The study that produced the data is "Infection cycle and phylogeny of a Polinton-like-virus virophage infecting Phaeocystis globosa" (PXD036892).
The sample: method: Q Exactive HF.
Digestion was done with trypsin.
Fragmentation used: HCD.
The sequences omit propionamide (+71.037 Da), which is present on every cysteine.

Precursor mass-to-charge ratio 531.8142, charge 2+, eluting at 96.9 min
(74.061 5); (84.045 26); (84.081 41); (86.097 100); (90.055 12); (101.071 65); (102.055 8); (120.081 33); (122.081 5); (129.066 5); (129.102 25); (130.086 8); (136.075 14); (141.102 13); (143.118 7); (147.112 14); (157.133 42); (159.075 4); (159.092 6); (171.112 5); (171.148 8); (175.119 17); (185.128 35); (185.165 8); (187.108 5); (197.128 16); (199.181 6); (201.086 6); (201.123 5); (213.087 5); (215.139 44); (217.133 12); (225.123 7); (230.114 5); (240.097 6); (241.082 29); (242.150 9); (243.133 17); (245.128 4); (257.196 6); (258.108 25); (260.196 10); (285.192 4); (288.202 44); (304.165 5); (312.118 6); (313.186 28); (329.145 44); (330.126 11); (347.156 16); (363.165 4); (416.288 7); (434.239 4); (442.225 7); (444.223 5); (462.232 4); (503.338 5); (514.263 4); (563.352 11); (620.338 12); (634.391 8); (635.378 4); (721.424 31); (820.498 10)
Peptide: ELVSAFGVLK, confident
Modified residues: none | Molecular formula: C50H83N11O14 | Calculated monoisotopic mass: 1061.6121 Da | Error: +1.6 ppm | Intensity explained: 41% | Backbone bonds with an ion: 7 of 9 | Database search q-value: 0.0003 | Protein: RRM domain-containing protein (PANT1444_LOCUS437, A0A7S0DZ19) | Residues: 36-45 | Precursor neutral mass: 1061.614 Da
Identified fragments:
86.097 → imm(L/I)
215.139 → a2
84.081 → imm(K-NH3)
120.081 → imm(F)
721.424 → y7
84.045 → imm(E-H2O)
129.102 → y1-H2O
243.133 → b2
147.112 → y1
563.352 → y5
260.196 → y2
820.498 → y8
130.086 → y1-NH3
634.391 → y6
102.055 → a1
416.288 → y4
225.123 → b2-H2O
304.165 → internal-FGV
363.165 → internal-SAFG